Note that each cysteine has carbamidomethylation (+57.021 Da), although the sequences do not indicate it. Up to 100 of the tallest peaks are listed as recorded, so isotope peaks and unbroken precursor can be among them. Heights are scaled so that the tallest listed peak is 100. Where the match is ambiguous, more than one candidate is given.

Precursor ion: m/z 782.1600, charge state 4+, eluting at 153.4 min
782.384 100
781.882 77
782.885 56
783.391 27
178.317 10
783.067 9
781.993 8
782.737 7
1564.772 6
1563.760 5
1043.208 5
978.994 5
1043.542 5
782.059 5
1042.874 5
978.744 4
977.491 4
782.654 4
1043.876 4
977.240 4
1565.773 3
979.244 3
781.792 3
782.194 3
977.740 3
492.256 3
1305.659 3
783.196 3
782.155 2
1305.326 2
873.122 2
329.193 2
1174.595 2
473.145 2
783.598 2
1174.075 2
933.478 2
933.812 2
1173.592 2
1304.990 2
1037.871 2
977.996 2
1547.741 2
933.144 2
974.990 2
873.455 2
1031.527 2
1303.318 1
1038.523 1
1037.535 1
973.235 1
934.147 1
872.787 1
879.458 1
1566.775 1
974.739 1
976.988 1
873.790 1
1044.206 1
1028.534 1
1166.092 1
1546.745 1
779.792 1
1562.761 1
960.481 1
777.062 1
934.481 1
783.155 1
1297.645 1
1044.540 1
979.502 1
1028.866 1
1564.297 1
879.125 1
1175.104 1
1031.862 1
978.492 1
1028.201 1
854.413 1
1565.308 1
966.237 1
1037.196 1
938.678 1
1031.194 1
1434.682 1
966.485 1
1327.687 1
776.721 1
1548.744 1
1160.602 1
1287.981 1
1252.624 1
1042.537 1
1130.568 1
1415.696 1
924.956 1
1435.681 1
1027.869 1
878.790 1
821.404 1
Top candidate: VGSGGVM(ox)LPNHAPLVIAEQFGTLESLYPGR
Certainty: strong
Modified residues: oxidation on M7 | Molecular formula: C140H221N37O42S | Bonds covered: 3 of 29 | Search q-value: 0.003 | Observed mass: 3124.611 Da | Order taken from the database: V1-L23, E24-L26, P28-R30
Interpreted peaks: {"329.19": "y3", "492.26": "y4", "821.40": "y7", "1252.62": "b25-NH3^2", "782.16": "precursor^4", "1042.54": "precursor^3"}

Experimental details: Conditions of this sample: organism: Homo sapiens; method: Orbitrap Fusion Lumos, trypsin digest, EThcD. Cleaved with trypsin. Precursors were fragmented using EThcD.